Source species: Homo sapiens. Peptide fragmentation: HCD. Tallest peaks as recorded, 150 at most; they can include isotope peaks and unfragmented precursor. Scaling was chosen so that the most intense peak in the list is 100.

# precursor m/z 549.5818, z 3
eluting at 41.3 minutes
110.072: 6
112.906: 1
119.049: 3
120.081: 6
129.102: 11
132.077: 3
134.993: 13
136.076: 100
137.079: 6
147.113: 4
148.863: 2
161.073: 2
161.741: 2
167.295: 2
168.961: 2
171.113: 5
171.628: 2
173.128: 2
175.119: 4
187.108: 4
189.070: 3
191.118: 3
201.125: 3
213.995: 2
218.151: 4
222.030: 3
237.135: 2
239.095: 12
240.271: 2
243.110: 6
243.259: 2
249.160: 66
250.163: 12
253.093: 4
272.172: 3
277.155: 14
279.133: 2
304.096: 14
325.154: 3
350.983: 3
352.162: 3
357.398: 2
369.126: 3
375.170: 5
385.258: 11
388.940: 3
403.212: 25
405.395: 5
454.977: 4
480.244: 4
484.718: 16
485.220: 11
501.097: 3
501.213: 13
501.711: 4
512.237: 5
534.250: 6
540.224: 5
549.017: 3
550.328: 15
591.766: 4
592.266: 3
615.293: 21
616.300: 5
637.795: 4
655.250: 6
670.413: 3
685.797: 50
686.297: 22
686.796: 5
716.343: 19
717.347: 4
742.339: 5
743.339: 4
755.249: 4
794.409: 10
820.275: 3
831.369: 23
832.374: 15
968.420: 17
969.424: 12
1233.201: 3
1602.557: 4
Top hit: YLGMDVHDTPDMPR [99%]
Modifications: none
Theoretical neutral mass: 1645.7229 Da
Protein match: Xaa-Pro aminopeptidase 3 (XPNPEP3, Q9NQH7)
Protein positions: 425-438
Species: Homo sapiens
Precursor neutral mass: 1645.724 Da
Residues the ladder does not order: G3-M4, P10-D11
Ions assigned: 136.076 Imm-Y, 249.160 a2, 685.797 y12++, 403.212 y3, 831.369 y7, 686.297 y12++ 13C, 615.293 y5, 716.343 y6, 968.420 y8, 484.718 y8++, 832.374 y7 13C, 304.096 internal GMD, 277.155 b2, 501.213 y4-NH3, 250.163 a2 13C, 969.424 y8 13C, 485.220 y8++ 13C, 534.250 y9++, 110.072 Imm-H, 137.079 Imm-Y 13C, 616.300 y5 13C, 742.339 y13++, 686.796 y12++ 13C2, 171.113 internal LG, 717.347 y6 13C, 591.766 y10++, 175.119 y1, 253.093 internal HD, 272.172 y2, 189.070 internal GM, 592.266 y10++ 13C, 352.162 internal DVH, 237.135 internal VH, 161.073 internal GM-CO